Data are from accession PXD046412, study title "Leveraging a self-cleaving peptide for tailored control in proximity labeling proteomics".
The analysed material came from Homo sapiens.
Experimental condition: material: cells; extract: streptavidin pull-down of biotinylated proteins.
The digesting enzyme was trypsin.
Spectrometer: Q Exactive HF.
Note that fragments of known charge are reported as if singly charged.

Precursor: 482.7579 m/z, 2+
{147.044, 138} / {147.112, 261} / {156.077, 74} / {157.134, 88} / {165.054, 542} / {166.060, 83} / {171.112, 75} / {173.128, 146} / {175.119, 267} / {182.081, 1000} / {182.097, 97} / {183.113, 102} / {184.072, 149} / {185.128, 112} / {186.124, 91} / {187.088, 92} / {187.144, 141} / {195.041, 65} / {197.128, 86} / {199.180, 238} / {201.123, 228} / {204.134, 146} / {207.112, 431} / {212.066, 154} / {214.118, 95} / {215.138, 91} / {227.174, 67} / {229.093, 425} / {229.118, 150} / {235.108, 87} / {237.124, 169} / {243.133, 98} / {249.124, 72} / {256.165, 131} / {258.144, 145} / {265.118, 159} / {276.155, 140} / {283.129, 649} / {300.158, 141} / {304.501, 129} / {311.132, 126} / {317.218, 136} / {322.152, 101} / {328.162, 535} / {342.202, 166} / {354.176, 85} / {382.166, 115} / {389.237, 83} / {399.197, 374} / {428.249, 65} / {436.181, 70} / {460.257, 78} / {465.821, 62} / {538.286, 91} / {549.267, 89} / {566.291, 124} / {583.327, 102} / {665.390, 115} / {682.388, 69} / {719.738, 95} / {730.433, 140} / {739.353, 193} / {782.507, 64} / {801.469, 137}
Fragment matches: 182.08 [y1]; 212.07 [b2-NH3]; 229.09 [b2]; 256.17 [internal-AIA]; 265.12 [y2-H2O]; 283.13 [y2]; 311.13 [b3-NH3]; 328.16 [b3]; 399.20 [b4]; 566.29 [b6-NH3]; 682.39 [b7]
Proposed peptide: NNVAIAVTY
Chance of being right: 99%
Modified residues: none
Molecular formula: C43H69N11O14
Explained intensity: 35%
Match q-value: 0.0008
Source protein: Methylcrotonoyl-CoA carboxylase subunit alpha, mitochondrial (MCCC1, Q96RQ3)
Location: 560-568
Taxon: Homo sapiens
Neutral mass: 963.501 Da
Specificity: one end was not made by the enzyme
Order taken from the database: I5-V7